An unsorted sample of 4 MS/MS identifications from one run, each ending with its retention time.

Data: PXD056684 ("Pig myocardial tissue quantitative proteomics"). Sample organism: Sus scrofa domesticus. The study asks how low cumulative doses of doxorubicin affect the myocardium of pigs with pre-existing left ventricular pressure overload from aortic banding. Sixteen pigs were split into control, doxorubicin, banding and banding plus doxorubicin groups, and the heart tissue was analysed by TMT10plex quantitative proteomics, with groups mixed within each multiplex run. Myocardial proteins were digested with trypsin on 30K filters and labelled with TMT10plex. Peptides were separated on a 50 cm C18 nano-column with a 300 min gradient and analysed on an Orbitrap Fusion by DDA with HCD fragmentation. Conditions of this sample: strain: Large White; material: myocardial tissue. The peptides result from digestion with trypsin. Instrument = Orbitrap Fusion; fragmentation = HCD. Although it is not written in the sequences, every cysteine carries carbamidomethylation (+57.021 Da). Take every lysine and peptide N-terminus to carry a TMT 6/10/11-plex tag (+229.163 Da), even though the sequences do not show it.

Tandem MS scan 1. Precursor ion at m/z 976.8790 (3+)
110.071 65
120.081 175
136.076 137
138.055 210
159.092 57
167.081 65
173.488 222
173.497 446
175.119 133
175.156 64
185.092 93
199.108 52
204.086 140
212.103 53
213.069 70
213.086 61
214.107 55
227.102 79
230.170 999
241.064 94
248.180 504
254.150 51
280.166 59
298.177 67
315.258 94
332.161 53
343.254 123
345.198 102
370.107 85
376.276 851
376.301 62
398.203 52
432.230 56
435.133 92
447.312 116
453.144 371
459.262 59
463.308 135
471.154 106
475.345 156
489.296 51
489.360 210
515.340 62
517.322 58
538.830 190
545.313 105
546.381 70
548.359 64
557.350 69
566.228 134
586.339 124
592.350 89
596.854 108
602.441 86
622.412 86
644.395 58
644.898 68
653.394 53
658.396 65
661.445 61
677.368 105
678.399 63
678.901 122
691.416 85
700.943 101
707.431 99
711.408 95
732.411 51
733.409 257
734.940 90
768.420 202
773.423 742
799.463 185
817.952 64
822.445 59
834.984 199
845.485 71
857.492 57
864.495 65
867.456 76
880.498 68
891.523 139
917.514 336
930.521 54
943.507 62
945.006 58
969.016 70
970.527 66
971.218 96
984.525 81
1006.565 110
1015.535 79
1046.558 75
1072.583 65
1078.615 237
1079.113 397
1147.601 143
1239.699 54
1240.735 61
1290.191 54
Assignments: 376.276 [y1], 463.308 [y2], 592.350 [y3], 691.416 [y4], 917.514 [y6], 459.262 [y6^2], 1046.558 [y7], 1147.601 [y8], 1078.615 [y15^2], 345.198 [b1], 432.230 [b2], 545.313 [b3], 658.396 [b4], 773.423 [b5], 678.399 [b8^2], 734.940 [b9^2], 799.463 [b10^2], 834.984 [b11^2], 891.523 [b12^2], 1006.565 [b14^2], 517.322 [a3], 230.170 [whole tag], 1079.113 [y15^2 M+1]
Assignment: DSLLDPQKLEAITEPEVESK
How sure: 99%
Eluted at 196.0 min

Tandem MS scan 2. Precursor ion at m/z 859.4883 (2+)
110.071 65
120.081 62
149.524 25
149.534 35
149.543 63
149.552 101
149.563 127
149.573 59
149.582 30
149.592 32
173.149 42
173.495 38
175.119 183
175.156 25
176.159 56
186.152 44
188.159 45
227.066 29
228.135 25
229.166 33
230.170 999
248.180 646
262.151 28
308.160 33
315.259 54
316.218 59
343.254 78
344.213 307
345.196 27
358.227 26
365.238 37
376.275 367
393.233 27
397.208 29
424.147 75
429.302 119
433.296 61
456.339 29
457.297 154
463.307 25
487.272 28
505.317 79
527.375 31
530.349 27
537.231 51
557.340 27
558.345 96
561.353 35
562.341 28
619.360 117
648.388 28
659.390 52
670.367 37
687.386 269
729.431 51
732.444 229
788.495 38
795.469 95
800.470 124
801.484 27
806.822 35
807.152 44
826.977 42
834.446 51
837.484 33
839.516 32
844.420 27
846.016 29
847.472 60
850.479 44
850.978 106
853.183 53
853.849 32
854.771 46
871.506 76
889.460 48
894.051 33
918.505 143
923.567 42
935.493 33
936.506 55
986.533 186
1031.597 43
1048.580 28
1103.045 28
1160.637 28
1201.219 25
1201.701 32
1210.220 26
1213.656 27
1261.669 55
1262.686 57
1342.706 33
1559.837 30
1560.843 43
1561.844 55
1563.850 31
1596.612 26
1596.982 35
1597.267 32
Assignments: 376.275 [y1], 505.317 [y2], 619.360 [y3], 732.444 [y4], 847.472 [y5], 918.505 [y6], 1031.597 [y7], 1160.637 [y8], 344.213 [b1], 457.297 [b2], 558.345 [b3], 687.386 [b4], 800.470 [b5], 871.506 [b6], 986.533 [b7], 1213.656 [b9], 1342.706 [b10], 316.218 [a1], 429.302 [a2], 530.349 [a3], 659.390 [a4], 850.479 [precursor-H2O^2], 850.978 [precursor-NH3^2], 230.170 [whole tag]
Assignment: NITEIADLNQ(deam)K
How sure: 99%
Eluted at 121.4 min

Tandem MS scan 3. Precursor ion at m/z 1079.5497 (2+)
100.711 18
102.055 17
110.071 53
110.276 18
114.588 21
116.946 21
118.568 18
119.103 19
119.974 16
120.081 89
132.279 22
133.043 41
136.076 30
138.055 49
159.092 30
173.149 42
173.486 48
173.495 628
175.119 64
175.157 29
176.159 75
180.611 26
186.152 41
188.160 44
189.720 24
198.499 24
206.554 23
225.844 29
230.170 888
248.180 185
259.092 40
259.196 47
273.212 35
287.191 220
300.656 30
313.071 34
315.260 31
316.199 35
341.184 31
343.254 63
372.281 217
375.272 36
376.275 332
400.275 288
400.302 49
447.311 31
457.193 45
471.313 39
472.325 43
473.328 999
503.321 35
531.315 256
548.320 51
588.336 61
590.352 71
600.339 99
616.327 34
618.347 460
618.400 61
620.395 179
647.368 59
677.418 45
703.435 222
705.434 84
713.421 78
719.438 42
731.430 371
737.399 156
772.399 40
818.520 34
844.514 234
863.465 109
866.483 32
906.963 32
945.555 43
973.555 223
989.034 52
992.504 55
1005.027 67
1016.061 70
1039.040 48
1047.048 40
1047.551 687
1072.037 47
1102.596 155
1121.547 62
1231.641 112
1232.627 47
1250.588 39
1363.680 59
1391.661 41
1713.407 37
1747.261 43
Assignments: 376.275 [y1], 473.328 [y2], 620.395 [y3], 287.191 [b1], 400.275 [b2], 531.315 [b3], 618.347 [b4], 731.430 [b5], 844.514 [b6], 973.555 [b7], 1102.596 [b8], 1231.641 [b9], 1391.661 [b10], 863.465 [y5-CH4SO], 992.504 [y6-CH4SO], 1121.547 [y7-CH4SO], 1250.588 [y8-CH4SO], 600.339 [b4-H2O], 713.421 [b5-H2O], 259.196 [a1], 372.281 [a2], 503.321 [a3], 590.352 [a4], 703.435 [a5], 945.555 [a7], 1363.680 [a10], 1047.551 [precursor-CH4SO^2], 259.092 [internal EE], 102.055 [Imm-E], 120.081 [Imm-F], 133.043 [Imm-C(cam)], 230.170 [whole tag]
Assignment: GIMSILEEECM(ox)FPK
How sure: 99%
Eluted at 221.1 min

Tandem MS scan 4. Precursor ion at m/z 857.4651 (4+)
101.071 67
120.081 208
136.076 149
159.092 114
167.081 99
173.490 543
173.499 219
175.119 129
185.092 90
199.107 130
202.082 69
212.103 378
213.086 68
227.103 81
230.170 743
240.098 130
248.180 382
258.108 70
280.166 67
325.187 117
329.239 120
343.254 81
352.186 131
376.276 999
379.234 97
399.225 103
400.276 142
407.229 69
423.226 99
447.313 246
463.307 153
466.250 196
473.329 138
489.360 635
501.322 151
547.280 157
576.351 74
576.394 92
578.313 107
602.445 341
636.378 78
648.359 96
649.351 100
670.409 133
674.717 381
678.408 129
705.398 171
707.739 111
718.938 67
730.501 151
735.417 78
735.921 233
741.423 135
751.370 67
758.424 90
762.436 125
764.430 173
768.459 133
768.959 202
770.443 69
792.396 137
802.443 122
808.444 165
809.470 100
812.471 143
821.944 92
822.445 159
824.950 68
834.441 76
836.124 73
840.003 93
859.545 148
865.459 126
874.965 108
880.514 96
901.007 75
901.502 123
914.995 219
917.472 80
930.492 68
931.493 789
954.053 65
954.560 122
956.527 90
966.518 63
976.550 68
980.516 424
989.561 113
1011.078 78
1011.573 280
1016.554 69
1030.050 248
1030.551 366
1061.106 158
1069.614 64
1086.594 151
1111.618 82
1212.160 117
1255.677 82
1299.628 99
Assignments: 376.276 [y1], 447.313 [y2], 576.351 [y3], 705.398 [y4], 834.441 [y5], 931.493 [y6], 466.250 [y6^2], 1255.677 [y9], 329.239 [b1], 400.276 [b2], 501.322 [b3], 812.471 [b6], 678.408 [b8^2], 735.921 [b9^2], 764.430 [b10^2], 821.944 [b11^2], 865.459 [b12^2], 914.995 [b13^2], 980.516 [b14^2], 1030.050 [b15^2], 1086.594 [b16^2], 280.166 [y3-NH3^2], 473.329 [a3], 325.187 [internal LPN], 159.092 [Imm-W], 230.170 [whole tag], 822.445 [b11^2 M+1], 1030.551 [b15^2 M+1]
Assignment: VATPVDWKN(deam)GDSVMVLPNIPEEEAK
How sure: 98%
Eluted at 213.3 min